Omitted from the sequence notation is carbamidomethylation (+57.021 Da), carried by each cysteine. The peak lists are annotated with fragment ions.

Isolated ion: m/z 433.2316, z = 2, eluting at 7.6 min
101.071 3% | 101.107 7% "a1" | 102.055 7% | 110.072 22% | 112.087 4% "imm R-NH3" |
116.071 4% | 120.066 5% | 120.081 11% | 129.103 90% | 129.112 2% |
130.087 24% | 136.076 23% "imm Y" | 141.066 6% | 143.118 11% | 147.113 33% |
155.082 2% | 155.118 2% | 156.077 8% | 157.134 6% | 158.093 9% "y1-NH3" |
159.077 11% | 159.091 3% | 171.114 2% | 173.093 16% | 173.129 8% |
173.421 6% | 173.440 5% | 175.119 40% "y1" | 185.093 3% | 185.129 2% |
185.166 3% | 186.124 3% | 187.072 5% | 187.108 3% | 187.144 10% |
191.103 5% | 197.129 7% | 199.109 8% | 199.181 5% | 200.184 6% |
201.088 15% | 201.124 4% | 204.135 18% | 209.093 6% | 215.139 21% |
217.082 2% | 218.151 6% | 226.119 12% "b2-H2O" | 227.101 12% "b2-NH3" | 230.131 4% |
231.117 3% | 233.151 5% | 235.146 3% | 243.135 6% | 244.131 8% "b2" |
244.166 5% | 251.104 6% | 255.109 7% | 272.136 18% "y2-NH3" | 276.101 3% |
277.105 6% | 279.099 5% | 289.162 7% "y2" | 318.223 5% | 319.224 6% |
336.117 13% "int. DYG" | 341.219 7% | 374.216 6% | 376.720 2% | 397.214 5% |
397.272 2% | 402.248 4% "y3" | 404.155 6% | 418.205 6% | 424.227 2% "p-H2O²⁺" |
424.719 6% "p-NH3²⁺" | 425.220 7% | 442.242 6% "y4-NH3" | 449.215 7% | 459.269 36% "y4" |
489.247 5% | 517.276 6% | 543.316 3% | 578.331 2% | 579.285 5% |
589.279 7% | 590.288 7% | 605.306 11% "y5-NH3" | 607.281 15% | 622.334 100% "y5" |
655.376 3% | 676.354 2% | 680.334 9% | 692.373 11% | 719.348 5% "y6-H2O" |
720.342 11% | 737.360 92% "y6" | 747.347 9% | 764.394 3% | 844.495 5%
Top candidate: KDYGINR
Conf.: 99%
PTMs: none | Chemical formula: C37H60N12O12 | Theoretical neutral mass: 864.4454 Da | Error: +3.8 ppm | Matched intensity: 40% | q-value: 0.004

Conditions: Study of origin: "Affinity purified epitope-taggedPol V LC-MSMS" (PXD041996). The specimen is from Arabidopsis thaliana. The sample: strain: T87 cell line; material: cultured cells; genotype: stably expressing 3xFLAG-10xHis-NRPE1 and GFP; extract: anti-FLAG affinity purified Pol V complex; medium: JPL3 medium. Protease for the digest: trypsin. Fragmentation: HCD; instrument: Q Exactive.